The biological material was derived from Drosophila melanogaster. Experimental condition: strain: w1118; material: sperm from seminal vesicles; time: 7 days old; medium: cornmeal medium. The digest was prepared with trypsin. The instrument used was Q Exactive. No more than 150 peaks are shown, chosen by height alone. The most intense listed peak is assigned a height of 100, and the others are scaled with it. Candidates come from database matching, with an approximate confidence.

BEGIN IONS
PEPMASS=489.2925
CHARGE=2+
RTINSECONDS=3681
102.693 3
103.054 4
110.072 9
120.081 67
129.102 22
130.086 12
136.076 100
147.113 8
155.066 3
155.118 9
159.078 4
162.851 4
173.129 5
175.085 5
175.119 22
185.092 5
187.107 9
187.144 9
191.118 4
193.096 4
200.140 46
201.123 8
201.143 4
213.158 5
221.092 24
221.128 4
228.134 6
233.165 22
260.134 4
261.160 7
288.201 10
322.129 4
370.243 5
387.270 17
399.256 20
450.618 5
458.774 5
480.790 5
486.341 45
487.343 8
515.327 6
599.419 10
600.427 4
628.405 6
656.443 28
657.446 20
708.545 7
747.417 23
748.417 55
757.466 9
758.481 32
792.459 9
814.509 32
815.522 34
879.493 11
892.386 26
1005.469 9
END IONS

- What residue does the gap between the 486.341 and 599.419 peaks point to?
  A residue mass of 113.084, that of leucine or isoleucine (L/I), matches the observed gap of 113.078.

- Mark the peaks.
  175.119 is y1+ +R, 288.201 is y2+ +L, 387.270 is y3+ +V, 486.341 is y4+ +V, 599.419 is y5+ +L, 656.443 is y6+ +G, 814.509 is y8+ +GT, 221.092 is b2+ +YG, 370.243 is y3-NH3+, 193.096 is a2+, 136.076 is Y immonium, 487.343 is y4+ isotope, 600.427 is y5+ isotope, 657.446 is y6+ isotope

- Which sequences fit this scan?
  YGTGLVVLR (99%)

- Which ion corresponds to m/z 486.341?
  Ion y4+ is the peak at m/z 486.341: the last 4 residues (VVLR), charge 1+.

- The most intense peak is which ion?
  The m/z 136.076 peak is Y immonium, meaning the immonium ion of tyrosine.

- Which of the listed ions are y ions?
  y1, y2, y3, y4, y5, y6 and y8.